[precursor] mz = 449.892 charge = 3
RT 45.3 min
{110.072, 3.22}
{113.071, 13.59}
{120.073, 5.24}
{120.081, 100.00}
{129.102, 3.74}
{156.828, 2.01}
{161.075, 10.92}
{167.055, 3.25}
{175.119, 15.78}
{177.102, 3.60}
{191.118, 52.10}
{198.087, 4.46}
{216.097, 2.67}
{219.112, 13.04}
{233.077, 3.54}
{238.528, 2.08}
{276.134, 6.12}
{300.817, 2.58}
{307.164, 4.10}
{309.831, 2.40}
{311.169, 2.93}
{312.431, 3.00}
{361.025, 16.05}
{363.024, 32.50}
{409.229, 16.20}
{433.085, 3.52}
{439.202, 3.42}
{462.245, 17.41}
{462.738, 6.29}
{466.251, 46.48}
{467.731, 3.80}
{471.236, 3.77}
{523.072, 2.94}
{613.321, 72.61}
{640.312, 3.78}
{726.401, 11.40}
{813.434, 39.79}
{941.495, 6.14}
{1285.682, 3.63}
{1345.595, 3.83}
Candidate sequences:
  AFGMQSIFGPHR (99%)
Theoretical neutral mass: 1346.6554 Da; Intensity explained: 75%; Protein match: Regulator of G-protein signaling 12 (RGS12, O14924); Residues: 606-617; Protein's organism: Homo sapiens; Measured neutral mass: 1346.654 Da
Fragment ions: 110.07 imm H, 120.08 imm F, 175.12 y1, 191.12 a2, 198.09 int(QS-H2O), 216.10 int(QS), 219.11 b2, 276.13 b3, 307.16 y5 2+, 409.23 y3, 462.25 y8-H2O 2+, 462.74 y8-NH3 2+, 466.25 y4, 613.32 y5, 726.40 y6, 813.43 y7, 941.50 y8

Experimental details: Species of origin: Homo sapiens. Digested with trypsin. Fragmentation was done with HCD.